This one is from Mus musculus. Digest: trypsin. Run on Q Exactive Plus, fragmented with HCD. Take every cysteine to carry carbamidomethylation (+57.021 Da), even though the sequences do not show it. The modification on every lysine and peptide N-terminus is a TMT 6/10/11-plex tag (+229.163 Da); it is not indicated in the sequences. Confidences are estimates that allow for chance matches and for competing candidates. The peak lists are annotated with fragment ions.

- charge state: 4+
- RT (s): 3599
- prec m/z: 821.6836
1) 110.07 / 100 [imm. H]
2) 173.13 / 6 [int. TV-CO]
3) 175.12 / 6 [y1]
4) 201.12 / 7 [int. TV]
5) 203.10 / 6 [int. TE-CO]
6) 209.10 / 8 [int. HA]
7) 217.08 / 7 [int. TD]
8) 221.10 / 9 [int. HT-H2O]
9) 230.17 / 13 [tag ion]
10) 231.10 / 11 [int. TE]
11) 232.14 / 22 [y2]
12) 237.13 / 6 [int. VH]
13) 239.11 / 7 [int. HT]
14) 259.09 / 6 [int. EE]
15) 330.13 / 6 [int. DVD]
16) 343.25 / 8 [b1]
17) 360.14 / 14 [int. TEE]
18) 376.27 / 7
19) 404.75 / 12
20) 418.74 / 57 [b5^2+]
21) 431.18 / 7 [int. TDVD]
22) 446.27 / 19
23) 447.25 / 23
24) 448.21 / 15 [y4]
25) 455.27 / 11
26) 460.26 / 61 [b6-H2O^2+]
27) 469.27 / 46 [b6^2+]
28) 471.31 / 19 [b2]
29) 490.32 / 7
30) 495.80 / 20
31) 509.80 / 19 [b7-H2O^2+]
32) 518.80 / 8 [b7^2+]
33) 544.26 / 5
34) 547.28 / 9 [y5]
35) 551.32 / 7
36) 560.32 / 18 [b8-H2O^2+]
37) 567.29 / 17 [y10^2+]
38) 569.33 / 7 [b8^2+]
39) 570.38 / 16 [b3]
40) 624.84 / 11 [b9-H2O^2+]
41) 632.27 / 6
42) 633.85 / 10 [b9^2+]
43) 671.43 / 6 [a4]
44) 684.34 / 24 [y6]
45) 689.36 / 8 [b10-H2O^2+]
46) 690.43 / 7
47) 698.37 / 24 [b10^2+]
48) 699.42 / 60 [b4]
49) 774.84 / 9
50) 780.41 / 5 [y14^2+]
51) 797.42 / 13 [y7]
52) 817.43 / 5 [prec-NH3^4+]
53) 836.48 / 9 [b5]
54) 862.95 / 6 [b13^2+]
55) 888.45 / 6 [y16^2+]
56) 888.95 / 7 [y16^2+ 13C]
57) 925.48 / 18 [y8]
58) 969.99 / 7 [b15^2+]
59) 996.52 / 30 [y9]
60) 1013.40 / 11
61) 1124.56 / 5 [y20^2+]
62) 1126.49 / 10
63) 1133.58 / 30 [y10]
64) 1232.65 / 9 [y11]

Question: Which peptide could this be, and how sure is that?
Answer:
1. LQVEHTVTEEITDVDLVHAQIHVSEGR - firm, 99%

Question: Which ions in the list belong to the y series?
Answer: y1, y2, y4, y5, y6, y7, y8, y9, y10, y11, y14, y16 and y20.

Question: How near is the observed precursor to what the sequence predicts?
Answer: Since the calculated m/z is 821.6835, the error works out to +0.2 ppm.